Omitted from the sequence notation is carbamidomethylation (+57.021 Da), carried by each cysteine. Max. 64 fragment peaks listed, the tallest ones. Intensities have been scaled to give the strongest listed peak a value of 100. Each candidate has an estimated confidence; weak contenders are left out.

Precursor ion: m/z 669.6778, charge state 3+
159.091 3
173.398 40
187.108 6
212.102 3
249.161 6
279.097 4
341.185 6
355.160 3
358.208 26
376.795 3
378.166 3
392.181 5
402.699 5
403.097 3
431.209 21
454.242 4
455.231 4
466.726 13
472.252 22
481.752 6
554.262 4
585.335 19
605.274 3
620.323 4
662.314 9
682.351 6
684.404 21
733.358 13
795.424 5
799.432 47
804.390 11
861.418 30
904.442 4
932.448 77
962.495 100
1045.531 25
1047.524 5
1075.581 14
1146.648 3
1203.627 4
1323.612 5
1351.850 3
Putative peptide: SYKPDAAAGAIYDVINPNK
Estimated confidence: 99%
PTMs: none; Monoisotopic mass: 2006.0109 Da; Explained intensity: 84%; Cleavages seen: 11 of 18; From protein: DUF4331 domain-containing protein (FEAC_10440, A0A0D8FVY5); Residues: 415-433; Organism: Ferrimicrobium acidiphilum; Order taken from the database: S1-A6, P17-K19
Ions assigned: 358.208 is y_3+ +PNK | 472.252 is y_4+ +N | 585.335 is y_5+ +I | 684.404 is y_6+ +V | 799.432 is y_7+ +D | 962.495 is y_8+ +Y | 481.752 is y_8++ | 1075.581 is y_9+ +I | 1203.627 is y_11+ +GA | 662.314 is b_6+ | 733.358 is b_7+ +A | 804.390 is b_8+ +A | 402.699 is b_8++ | 861.418 is b_9+ +G | 431.209 is b_9++ | 932.448 is b_10+ +A | 466.726 is b_10++ | 1045.531 is b_11+ +I | 1323.612 is b_13+ +YD | 341.185 is y_3-NH3+ | 454.242 is y_4-H2O+ | 455.231 is y_4-NH3+ | 212.102 is int(NP) | 279.097 is int(YD) | 355.160 is int(PDAA) | 378.166 is int(YDV) | 392.181 is int(IYD)

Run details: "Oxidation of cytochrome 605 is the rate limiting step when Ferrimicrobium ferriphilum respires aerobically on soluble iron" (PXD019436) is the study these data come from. The sample analysed here came from Ferrimicrobium acidiphilum DSM 19497. Recorded for this sample: run type: fraction series; strain: DSM 19497; material: cells; fraction: basic reverse phase fraction 12. Peptides were generated by digestion with trypsin. Peptides were fragmented with HCD and the spectra were recorded on Orbitrap Fusion.